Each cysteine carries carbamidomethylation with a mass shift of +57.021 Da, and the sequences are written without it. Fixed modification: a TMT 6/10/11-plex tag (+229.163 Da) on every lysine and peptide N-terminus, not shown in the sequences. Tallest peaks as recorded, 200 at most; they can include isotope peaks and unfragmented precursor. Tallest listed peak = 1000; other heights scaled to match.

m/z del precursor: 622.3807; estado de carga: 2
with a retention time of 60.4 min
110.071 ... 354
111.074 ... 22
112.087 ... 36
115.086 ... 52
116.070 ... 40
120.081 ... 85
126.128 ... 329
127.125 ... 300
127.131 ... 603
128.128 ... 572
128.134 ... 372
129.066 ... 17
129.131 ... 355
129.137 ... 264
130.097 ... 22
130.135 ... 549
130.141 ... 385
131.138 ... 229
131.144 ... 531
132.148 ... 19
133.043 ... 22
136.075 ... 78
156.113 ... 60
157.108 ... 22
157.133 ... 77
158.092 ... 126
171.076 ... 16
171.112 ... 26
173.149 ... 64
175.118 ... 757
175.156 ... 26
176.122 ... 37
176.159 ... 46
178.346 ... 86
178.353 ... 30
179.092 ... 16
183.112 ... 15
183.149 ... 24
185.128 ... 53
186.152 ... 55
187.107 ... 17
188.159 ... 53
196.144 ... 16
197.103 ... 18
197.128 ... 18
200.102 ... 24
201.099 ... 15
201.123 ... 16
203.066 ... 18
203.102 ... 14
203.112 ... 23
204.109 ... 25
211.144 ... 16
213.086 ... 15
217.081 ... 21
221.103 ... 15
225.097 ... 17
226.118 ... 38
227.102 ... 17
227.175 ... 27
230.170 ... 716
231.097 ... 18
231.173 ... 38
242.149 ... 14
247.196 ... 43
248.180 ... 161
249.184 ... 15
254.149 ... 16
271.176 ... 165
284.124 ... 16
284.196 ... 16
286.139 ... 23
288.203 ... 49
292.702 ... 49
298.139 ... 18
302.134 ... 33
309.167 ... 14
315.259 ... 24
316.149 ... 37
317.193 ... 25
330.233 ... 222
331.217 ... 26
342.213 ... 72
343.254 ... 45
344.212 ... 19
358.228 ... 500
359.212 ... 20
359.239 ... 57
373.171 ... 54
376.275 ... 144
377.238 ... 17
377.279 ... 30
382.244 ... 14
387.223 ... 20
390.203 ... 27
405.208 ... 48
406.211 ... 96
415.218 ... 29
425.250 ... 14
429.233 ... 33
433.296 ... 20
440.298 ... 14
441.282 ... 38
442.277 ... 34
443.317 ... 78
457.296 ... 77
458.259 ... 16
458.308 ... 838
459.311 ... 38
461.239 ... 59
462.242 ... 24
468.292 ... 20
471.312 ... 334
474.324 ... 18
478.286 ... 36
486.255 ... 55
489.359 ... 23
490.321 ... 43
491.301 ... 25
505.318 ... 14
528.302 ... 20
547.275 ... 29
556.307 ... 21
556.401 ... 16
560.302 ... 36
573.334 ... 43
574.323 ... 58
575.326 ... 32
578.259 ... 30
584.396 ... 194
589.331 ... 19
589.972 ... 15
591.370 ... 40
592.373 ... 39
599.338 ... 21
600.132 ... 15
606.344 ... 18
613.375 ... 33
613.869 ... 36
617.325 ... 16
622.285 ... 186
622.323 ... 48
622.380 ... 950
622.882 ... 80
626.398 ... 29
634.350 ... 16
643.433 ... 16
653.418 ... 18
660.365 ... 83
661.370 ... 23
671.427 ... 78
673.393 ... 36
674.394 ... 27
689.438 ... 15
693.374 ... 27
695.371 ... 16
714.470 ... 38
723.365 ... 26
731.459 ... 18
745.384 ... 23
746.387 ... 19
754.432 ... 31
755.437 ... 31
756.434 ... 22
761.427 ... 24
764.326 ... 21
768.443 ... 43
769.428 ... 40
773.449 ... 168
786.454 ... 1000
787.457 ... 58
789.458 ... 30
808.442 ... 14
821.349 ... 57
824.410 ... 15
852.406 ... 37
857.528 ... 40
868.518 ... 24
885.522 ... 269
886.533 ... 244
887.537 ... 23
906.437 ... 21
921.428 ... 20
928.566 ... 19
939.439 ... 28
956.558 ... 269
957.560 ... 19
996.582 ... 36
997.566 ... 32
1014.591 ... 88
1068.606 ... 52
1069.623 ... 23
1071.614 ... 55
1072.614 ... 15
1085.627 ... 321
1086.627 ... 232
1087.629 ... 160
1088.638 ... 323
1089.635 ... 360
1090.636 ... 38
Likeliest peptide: QILSDVAIR
Reliability: 0.99
Mods: only the fixed ones
Formula: C52[13C]4H99N14[15N]O16
Monoisotopic mass: 1242.7499 Da
Intensity explained: 69%
Neutral mass: 1242.747 Da
Order not fixed by the main ion series: none
Interpreted peaks: 175.12 -> y1 +R; 288.20 -> y2 +I; 359.24 -> y3 +A; 458.31 -> y4 +V; 573.33 -> y5 +D; 660.37 -> y6 +S; 773.45 -> y7 +L; 358.23 -> b1 +Q; 471.31 -> b2 +I; 584.40 -> b3 +L; 671.43 -> b4 +S; 786.45 -> b5 +D; 885.52 -> b6 +V; 956.56 -> b7 +A; 157.11 -> y1-H2O; 158.09 -> y1-NH3; 271.18 -> y2-NH3; 342.21 -> y3-NH3; 440.30 -> y4-H2O; 441.28 -> y4-NH3; 556.31 -> y5-NH3; 755.44 -> y7-H2O; 868.52 -> y8-H2O; 653.42 -> b4-H2O; 768.44 -> b5-H2O; 769.43 -> b5-NH3; 330.23 -> a1; 443.32 -> a2; 556.40 -> a3; 643.43 -> a4; 857.53 -> a6; 928.57 -> a7; 613.38 -> parent-H2O++; 613.87 -> parent-NH3++; 622.38 -> parent++; 157.13 -> internal AI-CO; 171.11 -> internal VA; 183.11 -> internal LS-H2O; 185.13 -> internal AI; 201.12 -> internal LS; 203.07 -> internal SD; 227.18 -> internal IL; 284.12 -> internal SDV-H2O; 284.20 -> internal VAI; 286.14 -> internal DVA; 298.14 -> internal LSD-H2O; 302.13 -> internal SDV; 316.15 -> internal LSD; 373.17 -> internal SDVA; 415.22 -> internal LSDV; 429.23 -> internal ILSD; 112.09 -> imm. R-NH3; 230.17 -> tag ion; 126.13 -> tag reporter; 127.13 -> tag reporter; 127.13 -> tag reporter; 128.13 -> tag reporter; 128.13 -> tag reporter; 129.13 -> tag reporter; 129.14 -> tag reporter; 130.14 -> tag reporter; 130.14 -> tag reporter; 131.14 -> tag reporter; 131.14 -> tag reporter; 132.15 -> tag reporter iso1; 176.12 -> y1 iso1; 231.17 -> tag ion iso1; 459.31 -> y4 iso1; 622.88 -> parent++ iso1; 661.37 -> y6 iso1; 756.43 -> y7-H2O iso1; 787.46 -> b5 iso1; 886.53 -> b6 iso1; 887.54 -> b6 iso2; 957.56 -> b7 iso1

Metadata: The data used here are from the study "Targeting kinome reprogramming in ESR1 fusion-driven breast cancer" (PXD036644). The study covers Homo sapiens and Mus musculus. The sample: material: patient-derived xenograft tumor; clinical group: ER-positive breast cancer; fraction: 05. The peptides come from proteins digested with trypsin. The instrument in this experiment was LTQ Orbitrap; ions were fragmented by HCD.